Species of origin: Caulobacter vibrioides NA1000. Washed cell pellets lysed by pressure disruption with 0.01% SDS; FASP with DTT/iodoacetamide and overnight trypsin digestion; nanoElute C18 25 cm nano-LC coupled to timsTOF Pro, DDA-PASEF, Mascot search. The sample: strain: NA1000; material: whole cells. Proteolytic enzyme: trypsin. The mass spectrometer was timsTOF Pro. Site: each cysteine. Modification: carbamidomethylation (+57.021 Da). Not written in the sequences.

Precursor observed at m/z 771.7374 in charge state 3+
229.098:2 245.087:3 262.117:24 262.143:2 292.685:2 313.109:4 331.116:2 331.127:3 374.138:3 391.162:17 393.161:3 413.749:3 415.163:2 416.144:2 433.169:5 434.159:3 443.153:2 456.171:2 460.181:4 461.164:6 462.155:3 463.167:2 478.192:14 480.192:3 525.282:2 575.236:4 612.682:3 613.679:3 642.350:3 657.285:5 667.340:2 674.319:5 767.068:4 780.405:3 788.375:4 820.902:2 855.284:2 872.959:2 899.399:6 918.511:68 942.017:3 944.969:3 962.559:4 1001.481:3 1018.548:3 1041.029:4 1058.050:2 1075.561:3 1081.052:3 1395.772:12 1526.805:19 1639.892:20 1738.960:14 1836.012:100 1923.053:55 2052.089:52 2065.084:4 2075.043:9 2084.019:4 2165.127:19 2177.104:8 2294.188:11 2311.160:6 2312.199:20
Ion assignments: 292.69 = y5²⁺, 413.75 = y7²⁺ +EL, 1395.77 = y12, 1526.81 = y13 +M, 1639.89 = y14 +I, 1738.96 = y15 +V, 1836.01 = y16 +P, 918.51 = y16²⁺, 1923.05 = y17 +S, 2052.09 = y18 +E, 262.12 = b2 +FN, 391.16 = b3 +E, 478.19 = b4 +S, 674.32 = b6 +PV, 374.14 = b3-NH3, 460.18 = b4-H2O, 461.16 = b4-NH3, 657.29 = b6-NH3, 331.13 = int NES
First choice: FNESPVIMLNNIDELGRPVR [high, 90%]
Elemental formula: C101H165N29O31S
Precursor error: -1.9 ppm
Cleavages seen: 9 of 19
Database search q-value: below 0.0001
Organism: Caulobacter vibrioides
Neutral mass: 2312.190 Da
Residues the ladder does not order: F1-N2, L9-D13, E14-L15, G16-R20